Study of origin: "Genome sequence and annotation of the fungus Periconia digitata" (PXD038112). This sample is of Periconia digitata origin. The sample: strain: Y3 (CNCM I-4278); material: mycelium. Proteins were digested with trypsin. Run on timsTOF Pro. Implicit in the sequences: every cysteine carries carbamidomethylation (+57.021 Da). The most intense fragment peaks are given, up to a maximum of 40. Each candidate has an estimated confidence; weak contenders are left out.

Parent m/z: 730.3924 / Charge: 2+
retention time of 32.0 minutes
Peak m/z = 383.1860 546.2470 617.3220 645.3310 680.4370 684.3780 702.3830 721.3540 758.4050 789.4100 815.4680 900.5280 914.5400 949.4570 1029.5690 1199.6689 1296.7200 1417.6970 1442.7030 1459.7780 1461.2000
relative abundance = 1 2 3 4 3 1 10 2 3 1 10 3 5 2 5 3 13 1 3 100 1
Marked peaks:
546.2470  b(5)
617.3220  a(6)
645.3310  b(6)
684.3780  y(7)-18
702.3830  y(7)
758.4050  b(7)
815.4680  y(8)
914.5400  y(9)
1029.5690  y(10)
1199.6689  y(12)
1296.7200  y(13)
1459.7780  precursor
Best hit: YPGLDVIGGNVVTR
How sure: fairly high
Modifications: none
Mass error: -8.8 ppm
Share of listed intensity explained: 90%
Source protein: Inosine-5'-monophosphate dehydrogenase (PDIGIT_LOCUS7921, A0A9W4XVQ2)
Protein positions: 311-324
Organism: Periconia digitata
Residues whose order the peaks leave open: G3-L4, G8-R14